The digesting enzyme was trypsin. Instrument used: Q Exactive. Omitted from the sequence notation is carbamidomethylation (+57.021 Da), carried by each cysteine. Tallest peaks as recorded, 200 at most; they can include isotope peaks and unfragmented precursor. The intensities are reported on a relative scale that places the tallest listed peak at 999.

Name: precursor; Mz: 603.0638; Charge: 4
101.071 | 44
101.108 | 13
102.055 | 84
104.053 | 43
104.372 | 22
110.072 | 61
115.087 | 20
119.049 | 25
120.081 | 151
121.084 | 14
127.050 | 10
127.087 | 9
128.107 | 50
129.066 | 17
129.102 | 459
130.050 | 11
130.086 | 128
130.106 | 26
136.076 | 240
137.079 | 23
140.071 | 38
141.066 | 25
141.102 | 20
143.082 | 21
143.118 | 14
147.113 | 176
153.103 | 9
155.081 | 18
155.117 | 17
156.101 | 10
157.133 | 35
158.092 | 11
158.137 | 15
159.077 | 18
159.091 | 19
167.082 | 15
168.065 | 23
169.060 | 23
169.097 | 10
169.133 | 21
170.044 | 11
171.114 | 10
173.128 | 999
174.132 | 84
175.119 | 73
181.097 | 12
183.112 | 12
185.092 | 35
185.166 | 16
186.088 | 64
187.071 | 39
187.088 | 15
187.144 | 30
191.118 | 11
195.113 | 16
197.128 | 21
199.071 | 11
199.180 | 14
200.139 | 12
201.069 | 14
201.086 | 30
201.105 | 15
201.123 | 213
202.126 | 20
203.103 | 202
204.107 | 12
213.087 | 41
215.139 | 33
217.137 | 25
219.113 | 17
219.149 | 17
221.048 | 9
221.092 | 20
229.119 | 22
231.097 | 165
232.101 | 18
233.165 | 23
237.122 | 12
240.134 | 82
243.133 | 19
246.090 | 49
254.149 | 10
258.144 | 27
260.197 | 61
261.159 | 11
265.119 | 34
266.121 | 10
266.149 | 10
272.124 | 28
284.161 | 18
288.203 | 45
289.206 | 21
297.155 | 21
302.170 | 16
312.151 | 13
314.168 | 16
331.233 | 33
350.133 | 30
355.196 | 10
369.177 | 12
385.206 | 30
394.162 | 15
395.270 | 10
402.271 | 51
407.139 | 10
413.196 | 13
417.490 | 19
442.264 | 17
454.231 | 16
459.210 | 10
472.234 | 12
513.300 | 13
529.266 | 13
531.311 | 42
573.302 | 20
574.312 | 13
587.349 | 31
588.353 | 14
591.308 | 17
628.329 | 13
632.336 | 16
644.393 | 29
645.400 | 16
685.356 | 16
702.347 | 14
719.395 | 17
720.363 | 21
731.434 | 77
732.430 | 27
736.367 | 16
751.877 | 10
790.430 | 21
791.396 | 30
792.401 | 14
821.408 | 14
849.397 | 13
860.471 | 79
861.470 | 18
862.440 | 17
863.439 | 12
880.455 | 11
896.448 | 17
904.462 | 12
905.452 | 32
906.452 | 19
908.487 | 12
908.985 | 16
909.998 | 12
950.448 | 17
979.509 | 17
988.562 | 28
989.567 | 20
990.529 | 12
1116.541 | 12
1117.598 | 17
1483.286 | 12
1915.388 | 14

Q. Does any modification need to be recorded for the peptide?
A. Modifications to report: none.

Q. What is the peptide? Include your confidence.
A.
- SLTEYGEKLEAAEKESIEAAIK, probability 99%

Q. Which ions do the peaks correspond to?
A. 147.113 y1, 260.197 y2, 331.233 y3, 402.271 y4, 531.311 y5, 644.393 y6, 731.434 y7, 860.471 y8, 988.562 y9, 1117.598 y10, 908.487 y17 2+, 201.123 b2, 302.170 b3, 129.102 y1-H2O, 130.086 y1-NH3, 513.300 y5-H2O, 183.112 b2-H2O, 284.161 b3-H2O, 413.196 b4-H2O, 702.347 b13-H2O 2+, 173.128 a2, 115.087 int AA-CO, 143.082 int AA, 159.077 int GE-CO, 169.060 int GE-H2O, 187.071 int GE, 187.144 int LT-CO, 197.128 int LT-H2O, 201.086 int EA, 203.103 int TE-CO, 213.087 int TE-H2O, 215.139 int LT, 221.092 int YG, 231.097 int TE, 240.134 int EK-H2O, 243.133 int LE, 258.144 int EK, 272.124 int EAA, 314.168 int LEA, 350.133 int EYG, 385.206 int LEAA, 394.162 int TEY, 442.264 int KLEA, 459.210 int ESIE, 101.108 immonium K, 102.055 immonium E, 136.076 immonium Y, 130.106 y1-H2O M+1, 137.079 immonium Y M+1, 174.132 a2 M+1, 202.126 b2 M+1, 204.107 int TE-CO M+1, 232.101 int TE M+1, 645.400 y6 M+1, 861.470 y8 M+1, 908.985 y17 2+ M+1, 989.567 y9 M+1